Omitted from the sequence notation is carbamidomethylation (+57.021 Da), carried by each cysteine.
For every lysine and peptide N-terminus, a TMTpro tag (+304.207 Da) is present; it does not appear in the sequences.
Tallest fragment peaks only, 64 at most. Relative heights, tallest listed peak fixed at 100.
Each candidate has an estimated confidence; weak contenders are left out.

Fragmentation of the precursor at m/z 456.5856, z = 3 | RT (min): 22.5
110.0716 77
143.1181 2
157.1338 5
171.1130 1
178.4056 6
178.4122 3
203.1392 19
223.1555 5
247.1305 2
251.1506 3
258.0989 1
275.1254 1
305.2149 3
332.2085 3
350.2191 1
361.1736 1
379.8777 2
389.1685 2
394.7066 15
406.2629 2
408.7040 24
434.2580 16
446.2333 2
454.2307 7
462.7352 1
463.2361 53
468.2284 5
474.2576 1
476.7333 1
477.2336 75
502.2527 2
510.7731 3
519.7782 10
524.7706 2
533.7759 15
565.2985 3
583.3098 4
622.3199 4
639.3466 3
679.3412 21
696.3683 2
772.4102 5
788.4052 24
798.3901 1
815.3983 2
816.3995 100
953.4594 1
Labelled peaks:
203.1392 → y2 +AL
434.2580 → b1 +E
565.2985 → b2 +M
622.3199 → b3 +G
679.3412 → b4 +G
816.3995 → b5 +H
408.7040 → b5^2
953.4594 → b6 +H
477.2336 → b6^2
533.7759 → b7^2 +I
583.3098 → b8^2 +V
798.3901 → b5-H2O
468.2284 → b6-H2O^2
524.7706 → b7-H2O^2
406.2629 → a1
788.4052 → a5
143.1181 → int. VA-CO
171.1130 → int. VA
223.1555 → int. HI-CO
247.1305 → int. HH-CO
251.1506 → int. HI
275.1254 → int. HH
350.2191 → int. HIV
389.1685 → int. GGHH
110.0716 → Imm-H
305.2149 → tag ion
Proposed peptides:
1) EMGGHHIVAL (confidence 99%)
Modifications: only the fixed ones; Formula: C54[13C]7H99N15[15N]2O16S; Precursor error: -0.2 ppm; Matched intensity: 76%; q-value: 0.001; Protein match: Hypoxanthine-guanine phosphoribosyltransferase (HPRT1, P00492); Location: 56-65

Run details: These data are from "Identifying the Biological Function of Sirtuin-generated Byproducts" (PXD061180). This one is from Homo sapiens. The digesting enzyme was trypsin. The peptide ions were fragmented by HCD; the mass spectrometer was Orbitrap Fusion Lumos.